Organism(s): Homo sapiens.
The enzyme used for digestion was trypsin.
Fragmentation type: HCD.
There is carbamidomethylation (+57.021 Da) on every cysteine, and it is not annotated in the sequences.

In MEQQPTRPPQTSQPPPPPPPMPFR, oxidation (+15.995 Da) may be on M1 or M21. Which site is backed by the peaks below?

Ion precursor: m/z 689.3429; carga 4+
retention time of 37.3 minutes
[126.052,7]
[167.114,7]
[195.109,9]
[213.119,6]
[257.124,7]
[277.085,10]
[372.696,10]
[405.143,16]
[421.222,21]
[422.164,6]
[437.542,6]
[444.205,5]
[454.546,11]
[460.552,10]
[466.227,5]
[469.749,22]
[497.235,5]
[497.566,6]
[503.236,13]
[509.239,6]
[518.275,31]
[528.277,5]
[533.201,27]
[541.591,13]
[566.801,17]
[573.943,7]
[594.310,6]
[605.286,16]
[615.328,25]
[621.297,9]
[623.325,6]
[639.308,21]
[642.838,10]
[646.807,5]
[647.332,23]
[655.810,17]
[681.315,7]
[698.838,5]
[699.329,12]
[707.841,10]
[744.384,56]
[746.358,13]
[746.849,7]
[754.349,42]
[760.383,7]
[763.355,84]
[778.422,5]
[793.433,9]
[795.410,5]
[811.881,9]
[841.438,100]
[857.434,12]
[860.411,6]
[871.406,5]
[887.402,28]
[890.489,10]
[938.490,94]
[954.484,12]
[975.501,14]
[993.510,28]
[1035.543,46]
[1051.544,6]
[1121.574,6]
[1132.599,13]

It is on M1, making the peptide M(+15.99)EQQPTRPPQTSQPPPPPPPMPFR. b13++ at 763.355, y7 at 841.438 and y8 at 938.490 can be explained by M1 but not by M21.

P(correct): 99%
Fragment assignments: 257.124 (internal-QQ), 277.085 (b2), 372.696 (y6++), 405.143 (b3), 421.222 (y7++), 444.205 (b7++), 469.749 (y8++), 518.275 (y9++), 533.201 (b4), 566.801 (y10++), 605.286 (b10++), 615.328 (y11++), 639.308 (internal-PPQTSQ), 646.807 (b11-H2O++), 647.332 (y5), 655.810 (b11++), 699.329 (b12++), 744.384 (y6), 754.349 (b13-H2O++), 763.355 (b13++), 811.881 (b14++), 841.438 (y7), 860.411 (b15++), 887.402 (b7), 938.490 (y8), 1035.543 (y9), 1132.599 (y10)